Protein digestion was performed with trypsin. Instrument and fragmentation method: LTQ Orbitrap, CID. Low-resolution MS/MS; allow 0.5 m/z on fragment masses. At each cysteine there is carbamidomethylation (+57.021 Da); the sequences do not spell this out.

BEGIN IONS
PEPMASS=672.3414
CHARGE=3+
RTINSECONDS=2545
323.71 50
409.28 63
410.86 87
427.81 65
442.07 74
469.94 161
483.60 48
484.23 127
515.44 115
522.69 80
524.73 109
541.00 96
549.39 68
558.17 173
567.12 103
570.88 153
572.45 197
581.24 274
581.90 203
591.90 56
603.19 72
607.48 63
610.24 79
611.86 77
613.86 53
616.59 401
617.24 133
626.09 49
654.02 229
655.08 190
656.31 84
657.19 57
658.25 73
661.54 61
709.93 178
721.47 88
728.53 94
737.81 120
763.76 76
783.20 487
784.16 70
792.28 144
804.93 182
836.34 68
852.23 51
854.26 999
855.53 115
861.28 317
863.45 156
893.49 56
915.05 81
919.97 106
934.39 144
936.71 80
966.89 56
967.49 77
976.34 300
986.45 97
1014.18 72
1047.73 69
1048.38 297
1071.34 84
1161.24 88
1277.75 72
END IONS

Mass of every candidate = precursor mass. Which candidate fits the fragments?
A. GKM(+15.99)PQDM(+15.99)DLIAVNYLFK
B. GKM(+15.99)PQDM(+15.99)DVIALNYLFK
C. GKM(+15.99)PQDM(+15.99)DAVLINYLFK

The answer is GKM(+15.99)PQDM(+15.99)DLIAVNYLFK, option A. Matched b and y ions: 16 for A, 7 for B and 7 for C.

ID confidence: 0.99
Ion assignments: 410.86 -> b7²⁺ | 427.81 -> y7²⁺ | 484.23 -> y8²⁺ | 524.73 -> b9²⁺ | 541.00 -> y9²⁺ or b5-NH3 | 558.17 -> b5 | 581.24 -> b10²⁺ | 616.59 -> b11²⁺ | 783.20 -> y6 | 784.16 -> y6 iso1 | 792.28 -> a7 | 804.93 -> b14²⁺ | 836.34 -> y7-H2O | 854.26 -> y7 | 861.28 -> b15²⁺ | 967.49 -> y8 | 1048.38 -> b9 | 1161.24 -> b10